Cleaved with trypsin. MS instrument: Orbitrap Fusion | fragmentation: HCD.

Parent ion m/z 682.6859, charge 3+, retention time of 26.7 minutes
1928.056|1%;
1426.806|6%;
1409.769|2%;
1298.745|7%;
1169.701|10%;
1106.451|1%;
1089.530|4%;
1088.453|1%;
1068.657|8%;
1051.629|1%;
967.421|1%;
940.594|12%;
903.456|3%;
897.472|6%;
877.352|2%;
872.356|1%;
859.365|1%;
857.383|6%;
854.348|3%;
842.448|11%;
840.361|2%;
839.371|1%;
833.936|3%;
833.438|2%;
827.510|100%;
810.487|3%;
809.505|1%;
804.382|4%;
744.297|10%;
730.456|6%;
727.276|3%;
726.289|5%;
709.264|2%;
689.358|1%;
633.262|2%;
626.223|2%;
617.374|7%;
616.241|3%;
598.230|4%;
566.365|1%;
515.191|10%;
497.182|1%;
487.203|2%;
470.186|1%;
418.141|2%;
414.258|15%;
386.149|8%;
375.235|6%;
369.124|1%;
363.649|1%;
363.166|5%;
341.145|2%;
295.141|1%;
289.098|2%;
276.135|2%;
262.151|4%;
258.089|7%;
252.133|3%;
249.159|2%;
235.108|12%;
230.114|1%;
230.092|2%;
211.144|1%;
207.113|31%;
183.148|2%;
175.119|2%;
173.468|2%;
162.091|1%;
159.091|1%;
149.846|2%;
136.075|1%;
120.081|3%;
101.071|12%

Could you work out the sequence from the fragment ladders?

Precursor m/z = 682.6859, charge = 3+, neutral mass = 2045.036 Da.

Take water plus a proton (19.018) as the start and read the y series from the C-terminus:
y1 175.119: +156.101 = R
y2 262.151: +87.032 = S
y3 375.235: +113.084 = L/I
y? 617.374: +242.139 = a gap (could be E + L/I, or K + N, in either order)
y? 730.456: +113.082 = L/I
y? 827.510: +97.054 = P
y? 940.594: +113.084 = L/I
y? 1068.657: +128.063 = Q
y? 1169.701: +101.044 = T
y? 1298.745: +129.044 = E
y? 1426.806: +128.061 = Q
Going from the last y ion to the whole peptide (MH+): 619.24 = residues left unassigned

b ladder, read from the N-terminal end, beginning with a proton (1.007):
b2 235.108: +234.101 = a gap (could be A + Y, or F + S, or H + P, in either order)
b3 363.166: +128.058 = Q
b? 877.352: +514.186 = residues left unassigned
b? 1106.451: +229.099 = a gap (could be Q + T, in either order)

Joining the ladders at b 363.166 and y 1426.806: 257.08 = a gap (could be C(+57.02) + P, in either order)

Putting the steps together: <gap 234.101>Q<gap 257.08>QETQLPL<gap 242.139>LSR. This is not a full sequence. I and L are not distinguished.

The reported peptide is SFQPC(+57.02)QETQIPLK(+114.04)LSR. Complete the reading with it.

- SF: calculated 234.100, observed 234.101
- PC(+57.02): calculated 257.083, observed 257.08
- K(+114.04): calculated 242.138, observed 242.139
Whole peptide: calculated 2045.036 Da, measured 2045.036.

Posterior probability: 0.99
Labelled peaks: 101.071: imm. Q, 120.081: imm. F, 175.119: y1, 183.148: int IP-CO, 207.113: a2, 211.144: int IP, 230.114: int TQ, 235.108: b2, 258.089: int PC(+57.02), 262.151: y2, 276.135: int FQ, 289.098: int C(+57.02)Q, 363.166: b3, 375.235: y3, 386.149: int QPC(+57.02), 414.258: y6²⁺, 418.141: int C(+57.02)QE, 515.191: int PC(+57.02)QE, 566.365: int IPLK(+114.04), 616.241: int PC(+57.02)QET, 617.374: y4, 730.456: y5, 744.297: int PC(+57.02)QETQ, 809.505: y6-H2O, 810.487: y6-NH3, 827.510: y6, 833.438: y13-H2O²⁺, 833.936: y13-NH3²⁺, 842.448: y13²⁺, 877.352: b7, 897.472: y14-H2O²⁺, 940.594: y7, 1051.629: y8-NH3, 1068.657: y8, 1088.453: b9-H2O, 1106.451: b9, 1169.701: y9, 1298.745: y10, 1409.769: y11-NH3, 1426.806: y11